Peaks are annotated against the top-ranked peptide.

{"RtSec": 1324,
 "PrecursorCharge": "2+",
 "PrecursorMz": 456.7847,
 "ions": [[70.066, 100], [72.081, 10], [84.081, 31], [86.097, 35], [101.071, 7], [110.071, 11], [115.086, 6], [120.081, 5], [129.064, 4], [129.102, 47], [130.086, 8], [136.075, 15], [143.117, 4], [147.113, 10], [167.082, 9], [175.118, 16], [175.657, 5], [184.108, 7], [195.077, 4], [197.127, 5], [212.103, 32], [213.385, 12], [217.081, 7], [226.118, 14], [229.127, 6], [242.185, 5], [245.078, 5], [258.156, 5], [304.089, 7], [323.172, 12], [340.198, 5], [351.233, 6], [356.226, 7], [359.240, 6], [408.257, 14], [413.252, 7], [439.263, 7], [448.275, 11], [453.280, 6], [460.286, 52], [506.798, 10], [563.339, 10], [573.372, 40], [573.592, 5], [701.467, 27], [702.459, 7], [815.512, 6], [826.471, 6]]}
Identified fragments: P immonium (70.07), K-17 immonium (84.08), L/I immonium (86.10), y1 (175.12), a2 (184.11), b2-17 (195.08), b2 (212.10), y2-17 (229.13), internal-KL (242.19), b3-17 (323.17), b3 (340.20), y6(2+) (351.23), internal-NKL (356.23), y3 (359.24), y7(2+) (408.26), parent-17(2+) (448.28), b4 (453.28), y4 (460.29), y5 (573.37), y6 (701.47), y7 (815.51)
Best candidate: PNKLTIAR (high, 99%)
PTMs: none
Share of listed intensity explained: 63%
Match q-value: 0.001

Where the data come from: Sample origin: Maribacter sp. MAR_2009_72. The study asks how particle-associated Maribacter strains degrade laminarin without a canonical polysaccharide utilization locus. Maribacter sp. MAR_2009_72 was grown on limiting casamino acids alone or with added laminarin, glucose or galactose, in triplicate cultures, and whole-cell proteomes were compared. Conditions of this sample: strain: MAR_2009_72 (DSM 29384); material: cells; medium: HaHa_100V with 0.3 g/L casamino acids; treatment: galactose; dose: 2 g/L; time: harvest at OD600 0.25. Protein cleavage by trypsin. Mass spectrometer: Q Exactive HF. Fragmentation method: HCD.